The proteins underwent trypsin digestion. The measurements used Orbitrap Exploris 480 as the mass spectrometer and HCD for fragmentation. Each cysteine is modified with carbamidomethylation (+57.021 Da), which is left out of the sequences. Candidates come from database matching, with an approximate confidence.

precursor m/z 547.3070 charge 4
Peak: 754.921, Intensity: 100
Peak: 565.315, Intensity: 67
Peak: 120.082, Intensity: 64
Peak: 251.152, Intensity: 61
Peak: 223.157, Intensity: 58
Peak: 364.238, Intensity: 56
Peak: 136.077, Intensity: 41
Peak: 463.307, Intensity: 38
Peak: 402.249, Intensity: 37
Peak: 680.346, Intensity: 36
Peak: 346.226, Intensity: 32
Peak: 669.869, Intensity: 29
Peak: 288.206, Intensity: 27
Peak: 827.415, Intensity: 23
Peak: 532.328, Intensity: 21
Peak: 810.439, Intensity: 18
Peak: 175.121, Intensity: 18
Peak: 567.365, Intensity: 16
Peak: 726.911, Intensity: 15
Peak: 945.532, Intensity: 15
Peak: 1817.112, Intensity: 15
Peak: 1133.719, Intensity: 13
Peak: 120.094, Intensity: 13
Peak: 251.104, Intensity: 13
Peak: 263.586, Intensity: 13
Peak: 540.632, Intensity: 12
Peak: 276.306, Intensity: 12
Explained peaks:
175.121,y1+
288.206,y2+
402.249,y3+
565.315,y4+
680.346,y5+
827.415,y6+
669.869,y10++
754.921,y12++
251.152,b2+
364.238,b3+
463.307,b4+
810.439,y13-NH3++
346.226,b3-H2O+
532.328,b5-H2O+
223.157,a2+
120.082,imm F
136.077,imm Y
Top candidate: HILVSQGLIRELFDYNLR - near certain, 99%
Modifications: none
Formula: C100H160N28O27
Calculated monoisotopic mass: 2185.2008 Da
Error: -0.9 ppm
Share of listed intensity explained: 84%
Backbone bonds with an ion: 11 of 17
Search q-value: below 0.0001
Order not fixed by the main ion series: H1-I2, S5-Q6, G7-L8, I9-L12